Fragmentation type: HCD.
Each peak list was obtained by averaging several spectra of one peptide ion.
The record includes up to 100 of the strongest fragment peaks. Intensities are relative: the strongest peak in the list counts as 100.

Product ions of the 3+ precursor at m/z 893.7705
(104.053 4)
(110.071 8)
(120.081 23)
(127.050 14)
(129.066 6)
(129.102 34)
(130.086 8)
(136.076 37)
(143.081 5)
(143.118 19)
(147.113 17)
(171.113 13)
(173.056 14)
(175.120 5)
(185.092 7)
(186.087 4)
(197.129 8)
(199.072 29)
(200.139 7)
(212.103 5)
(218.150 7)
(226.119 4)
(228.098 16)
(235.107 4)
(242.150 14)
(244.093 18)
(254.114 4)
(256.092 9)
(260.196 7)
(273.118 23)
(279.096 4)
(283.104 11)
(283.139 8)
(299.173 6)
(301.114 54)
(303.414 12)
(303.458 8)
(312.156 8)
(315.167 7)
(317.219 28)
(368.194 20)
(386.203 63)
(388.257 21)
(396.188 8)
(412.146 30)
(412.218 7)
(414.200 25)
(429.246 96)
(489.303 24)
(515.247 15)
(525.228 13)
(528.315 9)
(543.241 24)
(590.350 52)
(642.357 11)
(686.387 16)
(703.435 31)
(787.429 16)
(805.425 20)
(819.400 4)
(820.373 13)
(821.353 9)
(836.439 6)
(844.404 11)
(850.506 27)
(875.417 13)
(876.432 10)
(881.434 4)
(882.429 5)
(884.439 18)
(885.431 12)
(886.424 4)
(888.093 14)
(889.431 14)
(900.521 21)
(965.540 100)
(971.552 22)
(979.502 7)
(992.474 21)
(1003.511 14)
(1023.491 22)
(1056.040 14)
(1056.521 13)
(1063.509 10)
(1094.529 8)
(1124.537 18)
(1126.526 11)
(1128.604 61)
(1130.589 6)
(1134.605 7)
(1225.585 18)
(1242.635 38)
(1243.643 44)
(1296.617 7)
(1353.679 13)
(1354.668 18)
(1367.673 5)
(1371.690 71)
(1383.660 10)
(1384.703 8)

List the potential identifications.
{"AKDYISTTVDFAAATTMSYNVPNAK": "very strong"}

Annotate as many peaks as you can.
mz,ion
104.053,imm(M)
120.081,imm(F)
129.102,y(1)-H2O
130.086,y(1)-NH3
136.076,imm(Y)
147.113,y(1)
200.139,b(2)
218.150,y(2)
283.139,PNA internal
315.167,b(3)
412.218,y(4)-NH3
429.246,y(4)
528.315,y(5)
642.357,y(6)
805.425,y(7)
875.417,y(8)-NH3
876.432,y(8)-NH3 M+1
885.431,b(17)-H2O++
888.093,prec-NH3+++
979.502,b(9)
992.474,y(19)-H2O++
1023.491,y(9)
1094.529,b(10)
1124.537,y(10)
1225.585,y(11)
1296.617,y(12)
1367.673,y(13)
1383.660,b(13)

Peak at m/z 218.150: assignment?
m/z 218.150 is due to y(2), that is, the last 2 residues (AK), charge 1+.

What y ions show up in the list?
y1, y2, y4, y5, y6, y7, y9, y10, y11, y12 and y13.

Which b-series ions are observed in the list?
b2, b3, b9, b10 and b13.